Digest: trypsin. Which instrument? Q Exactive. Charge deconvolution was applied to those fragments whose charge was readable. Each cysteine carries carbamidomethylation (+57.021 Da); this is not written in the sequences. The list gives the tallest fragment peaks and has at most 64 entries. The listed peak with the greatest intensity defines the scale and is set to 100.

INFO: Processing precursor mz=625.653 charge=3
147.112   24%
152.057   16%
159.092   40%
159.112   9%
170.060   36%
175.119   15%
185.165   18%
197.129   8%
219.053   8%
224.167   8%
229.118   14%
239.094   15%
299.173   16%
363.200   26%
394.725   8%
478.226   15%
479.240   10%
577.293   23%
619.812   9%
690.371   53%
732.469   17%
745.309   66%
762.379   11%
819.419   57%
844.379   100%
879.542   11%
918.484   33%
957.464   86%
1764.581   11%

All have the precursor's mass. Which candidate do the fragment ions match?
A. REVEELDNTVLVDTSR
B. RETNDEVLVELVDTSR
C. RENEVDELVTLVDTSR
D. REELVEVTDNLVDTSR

B - RETNDEVLVELVDTSR.

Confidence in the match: secure
Fragment assignments: 175.119 = y1 +R, 363.200 = y3 +TS, 478.226 = y4 +D, 577.293 = y5 +V, 690.371 = y6 +L, 819.419 = y7 +E, 918.484 = y8 +V, 745.309 = b6, 844.379 = b7 +V, 957.464 = b8 +L, 479.240 = b8++, 229.118 = int EV